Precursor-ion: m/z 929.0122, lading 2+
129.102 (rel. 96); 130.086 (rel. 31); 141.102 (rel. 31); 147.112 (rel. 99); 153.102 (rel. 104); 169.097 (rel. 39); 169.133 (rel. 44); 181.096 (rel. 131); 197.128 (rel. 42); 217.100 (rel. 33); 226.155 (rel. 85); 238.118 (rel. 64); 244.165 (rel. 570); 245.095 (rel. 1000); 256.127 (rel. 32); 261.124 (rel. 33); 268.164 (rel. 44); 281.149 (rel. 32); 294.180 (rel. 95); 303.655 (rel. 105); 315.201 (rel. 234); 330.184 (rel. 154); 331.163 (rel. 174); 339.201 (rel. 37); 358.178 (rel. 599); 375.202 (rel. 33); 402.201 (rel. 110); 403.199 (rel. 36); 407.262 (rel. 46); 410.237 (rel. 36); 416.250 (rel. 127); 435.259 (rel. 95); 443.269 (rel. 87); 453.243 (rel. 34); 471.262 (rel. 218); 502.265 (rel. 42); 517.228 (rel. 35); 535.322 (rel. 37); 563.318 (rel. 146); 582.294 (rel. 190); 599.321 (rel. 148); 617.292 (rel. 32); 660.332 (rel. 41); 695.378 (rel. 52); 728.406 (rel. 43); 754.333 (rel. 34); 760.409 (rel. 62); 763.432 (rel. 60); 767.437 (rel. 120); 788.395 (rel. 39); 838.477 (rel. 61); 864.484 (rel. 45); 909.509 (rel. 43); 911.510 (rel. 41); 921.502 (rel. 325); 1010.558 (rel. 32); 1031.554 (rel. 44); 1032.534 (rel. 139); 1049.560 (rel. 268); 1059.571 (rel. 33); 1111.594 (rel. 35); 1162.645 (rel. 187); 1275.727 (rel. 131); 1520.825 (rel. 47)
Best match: [-17.0265]-QLLPM[+15.9949]LLQGTSIFTAPK - near certain
Modified residues: cyclisation to pyroglutamate on the N-terminus and oxidation on M5 | Mass error: -1.0 ppm | Bond coverage: 13 of 16 | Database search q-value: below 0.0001 | Protein: Helicase MOV-10 (MOV10, Q9HCE1) | Location: 302-318 | Measured neutral mass: 1856.010 Da | Residues the ladder does not order: Q1-L3, S11-I12
Marked peaks: y1-H2O (129.102), y1-NH3 (130.086), y1 (147.112), a2 (197.128), y2-H2O (226.155), y2 (244.165), y3 (315.201), int(LPM[+15.9949]) (358.178), a4 (407.262), y4 (416.250), b4 (435.259), int(LLPM[+15.9949]) (471.262), int(M[+15.9949]LLQ) (502.265), y5 (563.318), b5 (582.294), int(PM[+15.9949]LLQ) (599.321), b6 (695.378), y14++ (760.409), y7 (763.432), y8 (864.484), y9 (921.502), y10-H2O (1031.554), y10-NH3 (1032.534), y10 (1049.560), y11 (1162.645), y12 (1275.727)

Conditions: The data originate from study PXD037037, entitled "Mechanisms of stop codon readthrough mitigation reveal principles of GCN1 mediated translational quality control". Species listed for the study: Caenorhabditis elegans and Homo sapiens. Worm lysates were used for GFP-Trap or UV-crosslinked biotinylated-probe mRNA pull-down. Bound proteins were digested on-bead with the iST kit (trypsin) and measured label-free on a Q Exactive HF. Digestion protease: trypsin. MS instrument: Q Exactive HF | fragmentation: HCD.